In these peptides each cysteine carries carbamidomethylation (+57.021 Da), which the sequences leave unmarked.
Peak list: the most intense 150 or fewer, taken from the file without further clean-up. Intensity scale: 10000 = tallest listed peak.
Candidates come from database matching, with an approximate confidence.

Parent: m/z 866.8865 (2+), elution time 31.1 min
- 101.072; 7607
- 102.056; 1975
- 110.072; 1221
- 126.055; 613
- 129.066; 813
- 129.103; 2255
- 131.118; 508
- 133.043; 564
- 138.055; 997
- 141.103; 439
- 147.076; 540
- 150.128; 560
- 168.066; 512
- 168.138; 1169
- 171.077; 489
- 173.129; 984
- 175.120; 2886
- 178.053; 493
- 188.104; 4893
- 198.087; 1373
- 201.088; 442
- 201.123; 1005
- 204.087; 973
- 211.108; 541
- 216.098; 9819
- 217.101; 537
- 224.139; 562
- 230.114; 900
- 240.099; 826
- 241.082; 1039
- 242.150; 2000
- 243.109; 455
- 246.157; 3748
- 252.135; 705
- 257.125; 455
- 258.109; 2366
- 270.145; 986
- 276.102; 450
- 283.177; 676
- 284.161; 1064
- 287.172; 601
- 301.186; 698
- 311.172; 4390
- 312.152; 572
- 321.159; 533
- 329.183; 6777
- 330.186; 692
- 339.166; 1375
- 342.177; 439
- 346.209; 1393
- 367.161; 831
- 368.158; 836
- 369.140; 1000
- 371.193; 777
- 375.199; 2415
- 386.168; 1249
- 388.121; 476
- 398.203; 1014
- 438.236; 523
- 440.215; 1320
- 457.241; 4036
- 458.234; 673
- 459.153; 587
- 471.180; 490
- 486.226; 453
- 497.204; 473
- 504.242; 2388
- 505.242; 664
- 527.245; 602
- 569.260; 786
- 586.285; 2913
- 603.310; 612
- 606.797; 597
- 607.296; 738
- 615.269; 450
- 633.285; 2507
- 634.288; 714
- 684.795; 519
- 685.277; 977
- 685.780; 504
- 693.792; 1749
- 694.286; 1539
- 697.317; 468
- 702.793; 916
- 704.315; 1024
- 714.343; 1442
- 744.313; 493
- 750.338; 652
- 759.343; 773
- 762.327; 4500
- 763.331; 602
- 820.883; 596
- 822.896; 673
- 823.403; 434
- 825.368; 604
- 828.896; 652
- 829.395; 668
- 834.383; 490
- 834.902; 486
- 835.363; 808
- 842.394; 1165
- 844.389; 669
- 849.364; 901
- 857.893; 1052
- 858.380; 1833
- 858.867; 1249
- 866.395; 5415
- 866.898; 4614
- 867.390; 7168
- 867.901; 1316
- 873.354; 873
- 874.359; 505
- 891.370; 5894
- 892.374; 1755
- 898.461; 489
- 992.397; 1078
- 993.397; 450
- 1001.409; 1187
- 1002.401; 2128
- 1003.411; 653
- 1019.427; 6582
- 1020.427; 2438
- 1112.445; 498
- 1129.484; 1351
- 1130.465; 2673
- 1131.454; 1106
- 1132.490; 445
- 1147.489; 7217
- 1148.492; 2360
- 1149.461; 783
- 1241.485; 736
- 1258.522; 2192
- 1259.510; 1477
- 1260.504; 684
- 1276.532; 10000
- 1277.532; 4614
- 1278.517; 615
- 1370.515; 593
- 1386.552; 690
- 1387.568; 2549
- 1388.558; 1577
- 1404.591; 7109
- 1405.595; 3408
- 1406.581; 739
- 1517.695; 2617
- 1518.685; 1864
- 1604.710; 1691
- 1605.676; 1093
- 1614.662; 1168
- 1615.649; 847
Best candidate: unidentified
Neutral mass: 1731.758 Da

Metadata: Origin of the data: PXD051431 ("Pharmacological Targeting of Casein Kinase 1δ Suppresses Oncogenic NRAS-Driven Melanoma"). Species sampled: Homo sapiens. Conditions of this sample: strain: SK-MEL-103; material: cells; treatment: bait: FLAG-S-NRAS Q61R; extract: tandem affinity purification (anti-FLAG then S-protein). The proteins underwent trypsin digestion. Spectra were acquired by HCD fragmentation; the instrument was Q Exactive.